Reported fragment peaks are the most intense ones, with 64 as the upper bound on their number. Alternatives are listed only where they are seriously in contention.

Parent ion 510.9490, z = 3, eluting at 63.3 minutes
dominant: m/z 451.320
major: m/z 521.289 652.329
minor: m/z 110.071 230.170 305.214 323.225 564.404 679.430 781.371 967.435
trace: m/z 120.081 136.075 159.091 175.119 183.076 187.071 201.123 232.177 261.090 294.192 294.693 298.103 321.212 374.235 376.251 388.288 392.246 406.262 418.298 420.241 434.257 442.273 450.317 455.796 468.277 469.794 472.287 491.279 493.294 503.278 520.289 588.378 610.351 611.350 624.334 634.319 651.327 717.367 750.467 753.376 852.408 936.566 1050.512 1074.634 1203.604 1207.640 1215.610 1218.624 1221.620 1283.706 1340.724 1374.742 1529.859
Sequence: [TMTpro]-SEMEADIK[TMTpro]
Match confidence: near certain
Formula: C53[13C]14H113N11[15N]4O22S | Calculated mass: 1529.8256 Da | Precursor error: -0.3 ppm | Bond coverage: 7 of 7 | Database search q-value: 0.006 | Species: Mus musculus
Fragment ions: y1 451.320, y2 564.404, y3 679.430, y4 750.467, b1 392.246, b2 521.289, b3 652.329, b4 781.371, b5 852.408, b6 967.435, b2-18 503.278, b3-18 634.319, a2 493.294, a3 624.334, a4 753.376, internal AD 187.071, internal EM 261.090, intact tag 305.214

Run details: This one is from Mus musculus. The sample: material: chondrocytes; extract: total protein (unenriched); fraction: 05. Digested with trypsin. Acquisition was done on Orbitrap Fusion Lumos.